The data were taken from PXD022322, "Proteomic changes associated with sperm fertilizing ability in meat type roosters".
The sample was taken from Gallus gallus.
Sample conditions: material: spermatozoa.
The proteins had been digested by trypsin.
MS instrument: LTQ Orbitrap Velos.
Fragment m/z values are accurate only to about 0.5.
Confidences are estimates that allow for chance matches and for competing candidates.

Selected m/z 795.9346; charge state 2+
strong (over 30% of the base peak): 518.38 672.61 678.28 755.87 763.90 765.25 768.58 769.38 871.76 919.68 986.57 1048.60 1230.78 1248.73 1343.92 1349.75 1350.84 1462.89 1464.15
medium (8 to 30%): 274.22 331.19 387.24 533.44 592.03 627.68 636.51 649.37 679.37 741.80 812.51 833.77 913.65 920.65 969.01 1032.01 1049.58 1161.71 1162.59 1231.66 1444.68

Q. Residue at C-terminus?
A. Lysine, K.

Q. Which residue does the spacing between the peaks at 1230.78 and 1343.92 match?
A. A difference of 113.14 is observed; it matches leucine or isoleucine (L/I), residue mass 113.08.

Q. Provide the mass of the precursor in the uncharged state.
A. M = (m/z − 1.00728) × 2 = 1589.855 Da.

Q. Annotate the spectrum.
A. y_6 at 678.28, y_8 at 919.68, y_9 at 1048.60, y_10 at 1161.71, y_11 at 1248.73, y_12 at 1349.75, y_13 at 1462.89, b_6 at 672.61, b_8 at 913.65, b_11 at 1230.78, b_12 at 1343.92, b_13 at 1444.68, b_7-NH3 at 768.58, y_6 isotope at 679.37, y_8 isotope at 920.65, y_9 isotope at 1049.58, y_10 isotope at 1162.59, b_11 isotope at 1231.66, y_12 isotope at 1350.84

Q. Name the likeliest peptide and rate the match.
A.
1) KLTSLELQSDDITK 0.99

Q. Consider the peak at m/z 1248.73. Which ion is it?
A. At m/z 1248.73: y_11, corresponding to the last 11 residues (SLELQSDDITK), charge 1+.

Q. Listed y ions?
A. y6, y8, y9, y10, y11, y12 and y13.

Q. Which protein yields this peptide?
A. Dynein axonemal intermediate chain 1 (DNAI1, A0A8V0Y1Q2), residues 278 to 291.